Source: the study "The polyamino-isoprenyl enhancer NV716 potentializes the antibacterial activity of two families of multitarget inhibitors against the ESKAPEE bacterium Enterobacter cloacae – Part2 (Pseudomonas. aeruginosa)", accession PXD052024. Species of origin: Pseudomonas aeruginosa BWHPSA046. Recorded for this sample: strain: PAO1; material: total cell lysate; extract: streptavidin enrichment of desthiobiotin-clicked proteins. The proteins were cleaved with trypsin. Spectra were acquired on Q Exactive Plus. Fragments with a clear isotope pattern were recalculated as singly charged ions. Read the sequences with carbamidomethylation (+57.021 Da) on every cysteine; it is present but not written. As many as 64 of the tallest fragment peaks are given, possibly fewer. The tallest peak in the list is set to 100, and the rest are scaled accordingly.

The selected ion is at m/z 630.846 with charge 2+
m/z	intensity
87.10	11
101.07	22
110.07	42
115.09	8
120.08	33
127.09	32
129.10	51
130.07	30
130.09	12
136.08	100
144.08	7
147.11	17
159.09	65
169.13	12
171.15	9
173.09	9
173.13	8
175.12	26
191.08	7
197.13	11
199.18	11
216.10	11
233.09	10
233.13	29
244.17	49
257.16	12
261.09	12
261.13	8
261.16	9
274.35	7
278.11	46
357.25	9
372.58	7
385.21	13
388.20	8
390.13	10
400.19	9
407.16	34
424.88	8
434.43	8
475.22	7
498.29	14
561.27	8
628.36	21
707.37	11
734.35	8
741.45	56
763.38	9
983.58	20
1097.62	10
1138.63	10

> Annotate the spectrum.
147.11: y(1); 244.17: y(2); 357.25: y(3); 628.36: y(6); 741.45: y(7); 983.58: y(9); 1097.62: y(10); 278.11: b(2); 407.16: b(3); 129.10: y(1)-H2O; 130.09: y(1)-NH3; 261.09: b(2)-NH3; 390.13: b(3)-NH3; 385.21: internal-LAAE; 136.08: Imm-Y

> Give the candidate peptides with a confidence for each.
YNEILAAELPK - firm

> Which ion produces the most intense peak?
The annotation at m/z 136.08 is Imm-Y, which stands for the immonium ion of tyrosine.

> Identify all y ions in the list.
y1, y2, y3, y6, y7, y9 and y10.